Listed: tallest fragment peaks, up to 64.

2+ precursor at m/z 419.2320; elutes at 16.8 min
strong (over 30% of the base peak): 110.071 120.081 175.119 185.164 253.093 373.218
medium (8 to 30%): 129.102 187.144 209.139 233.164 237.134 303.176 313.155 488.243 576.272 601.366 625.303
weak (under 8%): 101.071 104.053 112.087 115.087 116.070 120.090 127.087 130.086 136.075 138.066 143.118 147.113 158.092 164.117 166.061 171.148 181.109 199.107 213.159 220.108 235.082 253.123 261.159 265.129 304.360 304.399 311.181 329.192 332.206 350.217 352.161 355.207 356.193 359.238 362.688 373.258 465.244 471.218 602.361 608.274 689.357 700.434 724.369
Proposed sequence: LVHDPTR, secure, 98%
Chemical formula: C36H60N12O11; Calculated monoisotopic mass: 836.4505 Da; Matched intensity: 69%; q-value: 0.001; Precursor neutral mass: 836.449 Da
Peak annotations: {"110.071": "imm H", "112.087": "imm R-NH3", "158.092": "y1-NH3", "175.119": "y1", "185.164": "a2", "199.107": "internal-PT", "209.139": "internal-VH-CO", "213.159": "b2", "237.134": "internal-VH", "253.093": "internal-HD", "313.155": "y5++", "332.206": "b3-H2O", "350.217": "b3", "352.161": "internal-VHD", "355.207": "y3-H2O", "356.193": "y3-NH3", "362.688": "y6++", "373.218": "y3", "465.244": "b4", "471.218": "y4-NH3", "488.243": "y4", "608.274": "y5-NH3", "625.303": "y5", "724.369": "y6"}

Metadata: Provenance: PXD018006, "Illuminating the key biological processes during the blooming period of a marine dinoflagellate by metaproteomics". The sample under study is from Prorocentrum donghaiense. The sample: material: cells (field phytoplankton); setting: coastal sea, dinoflagellate bloom area; extract: tryptic peptides, high-pH reversed-phase fraction. The peptides result from digestion with trypsin. The peptide ions were fragmented by HCD; the mass spectrometer was Q Exactive HF.